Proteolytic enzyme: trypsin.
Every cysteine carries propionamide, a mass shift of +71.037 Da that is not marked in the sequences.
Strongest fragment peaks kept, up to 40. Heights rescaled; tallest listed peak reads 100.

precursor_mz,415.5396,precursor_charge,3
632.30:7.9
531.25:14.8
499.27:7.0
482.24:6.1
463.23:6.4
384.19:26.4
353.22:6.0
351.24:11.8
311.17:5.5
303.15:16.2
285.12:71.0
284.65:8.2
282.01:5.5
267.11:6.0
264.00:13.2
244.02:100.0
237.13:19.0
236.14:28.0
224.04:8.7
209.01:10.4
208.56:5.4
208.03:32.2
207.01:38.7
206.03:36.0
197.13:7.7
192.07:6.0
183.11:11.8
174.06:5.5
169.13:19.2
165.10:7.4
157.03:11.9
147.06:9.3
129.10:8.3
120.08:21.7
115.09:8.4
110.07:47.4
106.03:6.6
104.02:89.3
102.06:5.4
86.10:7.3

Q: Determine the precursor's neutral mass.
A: Neutral mass = 3 × (m/z − 1.00728) = 1243.597 Da.

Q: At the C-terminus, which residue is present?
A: It is glutamate (E).

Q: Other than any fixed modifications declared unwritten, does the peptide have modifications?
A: No modifications to list.

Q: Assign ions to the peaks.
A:
285.12	y(2)
384.19	y(3)
531.25	y(4)
632.30	y(5)
303.15	b(2)
499.27	b(4)
267.11	y(2)-H2O
463.23	y(8)-NH3^2+
482.24	b(4)-NH3
147.06	a(1)
311.17	internal PVN
102.06	imm(E)
110.07	imm(H)
120.08	imm(F)

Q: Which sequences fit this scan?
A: CKPVNTFVHE
Posterior probability: 99%

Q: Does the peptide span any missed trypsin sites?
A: There are none.

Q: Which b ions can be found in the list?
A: b2 and b4.

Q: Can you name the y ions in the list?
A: y2, y3, y4 and y5.

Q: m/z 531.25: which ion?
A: Identity of m/z 531.25: y(4) - the last 4 residues (FVHE), charge 1+.